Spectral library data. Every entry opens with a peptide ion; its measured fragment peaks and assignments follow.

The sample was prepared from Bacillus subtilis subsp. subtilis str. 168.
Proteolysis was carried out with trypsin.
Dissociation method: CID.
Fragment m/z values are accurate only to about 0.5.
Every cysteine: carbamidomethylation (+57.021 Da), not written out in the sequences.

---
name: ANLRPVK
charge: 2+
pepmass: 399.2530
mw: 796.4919
peak_list:
  - [129.02, 4.9]
  - [136.06, 6.7]
  - [147.06, 9.2, "y1"]
  - [164.04, 4.2]
  - [186.04, 6.9, "b2"]
  - [220.04, 5.7]
  - [286.18, 4.5]
  - [290.13, 7.0]
  - [299.30, 4.5, "b3"]
  - [306.74, 5.0]
  - [318.18, 4.7]
  - [325.21, 4.1, "y3-H2O"]
  - [328.20, 4.4]
  - [333.76, 6.4]
  - [340.10, 13.3]
  - [340.99, 4.4]
  - [342.45, 24.4]
  - [343.34, 22.5]
  - [344.22, 4.1]
  - [345.32, 8.3]
  - [349.45, 3.8]
  - [353.51, 4.0]
  - [354.33, 4.0]
  - [355.45, 5.6]
  - [356.15, 4.5]
  - [361.01, 5.3]
  - [361.98, 6.1]
  - [363.58, 9.6]
  - [364.21, 7.2]
  - [364.92, 8.3]
  - [368.59, 24.2]
  - [369.45, 10.7]
  - [370.55, 5.3]
  - [372.22, 8.9]
  - [377.03, 12.4]
  - [377.85, 15.7]
  - [378.81, 3.9]
  - [381.99, 60.3]
  - [382.93, 18.2]
  - [383.82, 6.3]
  - [384.91, 15.9]
  - [387.63, 38.6]
  - [388.62, 7.4]
  - [390.48, 74.9, "precursor-H2O²⁺"]
  - [391.53, 100.0]
  - [392.31, 16.0]
  - [393.69, 7.5]
  - [455.30, 9.2, "b4"]
  - [477.59, 4.5]
  - [478.28, 4.8]
  - [499.38, 8.3, "y4"]
  - [536.79, 4.7]
  - [552.32, 3.8, "b5"]
  - [579.39, 8.9]
  - [597.53, 4.7]
  - [612.52, 9.1, "y5"]
  - [613.49, 4.9]
  - [634.38, 23.4, "b6-NH3"]
  - [635.48, 9.3, "b6-NH3 iso1"]
  - [636.57, 5.2]
  - [651.41, 17.6, "b6"]
  - [652.47, 6.4, "b6 iso1"]
  - [654.51, 5.1]
  - [669.41, 4.0]
Assignment confidence: 99%

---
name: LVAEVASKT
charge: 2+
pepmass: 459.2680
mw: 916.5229
peak_list:
  - [185.22, 21.7, "a2"]
  - [204.12, 4.4]
  - [213.20, 32.1, "b2"]
  - [249.09, 4.6]
  - [267.13, 10.3]
  - [283.26, 13.4]
  - [284.21, 9.9, "b3"]
  - [287.22, 4.3]
  - [291.15, 4.5]
  - [311.13, 33.3]
  - [312.15, 18.3]
  - [335.24, 5.8, "y3"]
  - [339.14, 17.7]
  - [373.37, 4.7]
  - [375.23, 5.7]
  - [384.95, 6.8]
  - [386.09, 6.0]
  - [398.79, 18.1]
  - [399.84, 32.3, "b8²⁺"]
  - [406.38, 15.3, "y4"]
  - [413.28, 14.1, "b4"]
  - [414.44, 5.5, "b4 iso1"]
  - [432.31, 9.5]
  - [434.64, 24.0]
  - [440.52, 13.2]
  - [441.35, 22.6]
  - [442.26, 4.3]
  - [446.94, 5.6]
  - [449.61, 32.9]
  - [450.43, 100.0, "precursor-H2O²⁺"]
  - [503.35, 6.2]
  - [505.44, 5.9, "y5"]
  - [512.34, 12.4, "b5"]
  - [513.43, 5.3, "b5 iso1"]
  - [543.43, 4.2]
  - [550.07, 6.0]
  - [553.09, 10.7]
  - [561.39, 28.1]
  - [574.29, 12.7]
  - [575.33, 4.9]
  - [583.39, 12.7, "b6"]
  - [586.46, 5.9]
  - [602.74, 11.7]
  - [609.49, 8.3]
  - [632.37, 6.4]
  - [634.56, 7.3]
  - [650.36, 26.4]
  - [651.53, 9.8]
  - [670.51, 10.3, "b7"]
  - [687.44, 5.1, "y7-H2O"]
  - [689.53, 10.0]
  - [703.44, 46.5]
  - [704.46, 30.1]
  - [705.44, 62.6, "y7"]
  - [706.36, 4.8, "y7 iso1"]
  - [713.57, 4.8]
  - [753.42, 7.4]
  - [770.55, 4.5, "a8"]
  - [779.57, 15.8]
  - [780.59, 5.5]
  - [798.46, 51.8, "b8"]
  - [799.47, 4.7, "b8 iso1"]
  - [804.60, 4.2, "y8"]
  - [816.55, 4.2]
Assignment confidence: 99%